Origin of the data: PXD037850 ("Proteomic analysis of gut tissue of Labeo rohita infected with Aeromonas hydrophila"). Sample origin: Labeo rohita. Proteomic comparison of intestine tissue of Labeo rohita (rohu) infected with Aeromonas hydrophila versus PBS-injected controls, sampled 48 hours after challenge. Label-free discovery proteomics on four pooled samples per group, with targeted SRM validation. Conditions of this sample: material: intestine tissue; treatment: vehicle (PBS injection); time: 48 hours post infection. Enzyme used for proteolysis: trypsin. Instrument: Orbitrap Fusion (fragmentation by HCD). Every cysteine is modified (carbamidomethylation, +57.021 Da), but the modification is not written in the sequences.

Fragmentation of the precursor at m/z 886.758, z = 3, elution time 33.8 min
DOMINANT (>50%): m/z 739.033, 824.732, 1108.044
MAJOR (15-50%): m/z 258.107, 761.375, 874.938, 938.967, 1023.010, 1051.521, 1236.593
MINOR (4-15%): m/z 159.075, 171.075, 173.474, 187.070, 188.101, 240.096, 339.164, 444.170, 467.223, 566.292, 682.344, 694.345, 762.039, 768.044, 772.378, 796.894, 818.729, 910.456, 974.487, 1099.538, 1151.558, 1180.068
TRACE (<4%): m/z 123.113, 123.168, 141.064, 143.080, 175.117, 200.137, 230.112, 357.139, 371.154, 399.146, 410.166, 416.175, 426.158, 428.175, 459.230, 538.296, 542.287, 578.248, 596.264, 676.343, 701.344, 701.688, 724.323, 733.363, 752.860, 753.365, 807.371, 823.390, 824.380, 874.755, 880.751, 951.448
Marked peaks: y1 +R at 175.12, y4 +P(+15.99)GN at 459.23, y11^2 at 542.29, y14^2 +PNG at 676.34, y16^2 +P(+15.99)G at 761.38, y17^2 +A at 796.89, y19^2 +VG at 874.94, y20^2 +A at 910.46, y21^2 +G at 938.97, y22^2 +A at 974.49, y23^2 +P at 1023.01, y24^2 +G at 1051.52, y25^2 +P(+15.99) at 1108.04, y26^2 +S at 1151.56, y27^2 +G at 1180.07, y28^2 +P(+15.99) at 1236.59, y28^3 at 824.73, b2 +GE at 187.07, b4 +P(+15.99)G at 357.14, b5 +S at 444.17, y16-17^2 at 752.86, y25-17^2 at 1099.54, b5-18 at 426.16, a2 at 159.08, a5 at 416.18, p-18^3 at 880.75, int(P(+15.99)G-28) at 143.08, int(P(+15.99)G) at 171.08, int(P(+15.99)GS-18) at 240.10, int(P(+15.99)GS) at 258.11, int(P(+15.99)GPA) at 339.16, int(P(+15.99)GSP(+15.99)) at 371.15, int(P(+15.99)GSP(+15.99)G) at 428.18, int(P(+15.99)GPAGA) at 467.22, y16-17^2 M+1 at 753.37
Hits:
1. GEP(+15.99)GSP(+15.99)GPAGAVGAP(+15.99)GPNGPSGAVGRP(+15.99)GNR 75%
Measured neutral mass: 2657.252 Da